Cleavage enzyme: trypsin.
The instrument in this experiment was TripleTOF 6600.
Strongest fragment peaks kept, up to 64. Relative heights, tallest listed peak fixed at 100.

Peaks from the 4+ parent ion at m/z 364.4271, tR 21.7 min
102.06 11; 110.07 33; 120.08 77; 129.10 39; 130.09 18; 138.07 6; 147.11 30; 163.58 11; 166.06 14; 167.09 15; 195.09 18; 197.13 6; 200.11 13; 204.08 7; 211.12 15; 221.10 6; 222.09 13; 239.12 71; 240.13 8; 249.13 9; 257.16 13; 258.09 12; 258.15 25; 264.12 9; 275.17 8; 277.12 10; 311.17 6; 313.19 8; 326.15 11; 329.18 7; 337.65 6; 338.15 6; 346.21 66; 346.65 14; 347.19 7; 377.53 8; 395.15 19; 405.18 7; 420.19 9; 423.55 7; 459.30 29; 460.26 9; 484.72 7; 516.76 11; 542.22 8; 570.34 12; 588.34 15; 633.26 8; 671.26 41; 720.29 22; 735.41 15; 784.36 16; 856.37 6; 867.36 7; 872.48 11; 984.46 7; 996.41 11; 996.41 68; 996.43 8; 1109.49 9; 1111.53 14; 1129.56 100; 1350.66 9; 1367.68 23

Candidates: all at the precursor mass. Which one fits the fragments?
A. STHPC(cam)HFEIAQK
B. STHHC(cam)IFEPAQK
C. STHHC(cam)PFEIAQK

Final answer: A, STHPC(cam)HFEIAQK. Counting the matched b and y ions gives 16 for A, 9 for B and 14 for C.

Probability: 99%
Matched peaks: 147.11 y1, 275.17 y2, 346.21 y3, 459.30 y4, 588.34 y5, 735.41 y6, 872.48 y7, 516.76 y8++, 1129.56 y9, 1367.68 y11, 326.15 b3, 163.58 b3++, 720.29 b6, 867.36 b7, 996.41 b8, 1109.49 b9, 129.10 y1-H2O, 257.16 y2-H2O, 258.15 y2-NH3, 570.34 y5-H2O, 1111.53 y9-H2O, 1350.66 y11-NH3, 200.11 int(AQ), 211.12 int(TH-CO), 221.10 int(TH-H2O), 239.12 int(TH), 258.09 int(PC(cam)), 277.12 int(FE), 313.19 int(IAQ), 395.15 int(HPC(cam)), 542.22 int(PC(cam)HF), 671.26 int(PC(cam)HFE), 784.36 int(PC(cam)HFEI), 102.06 imm(E), 110.07 imm(H), 120.08 imm(F)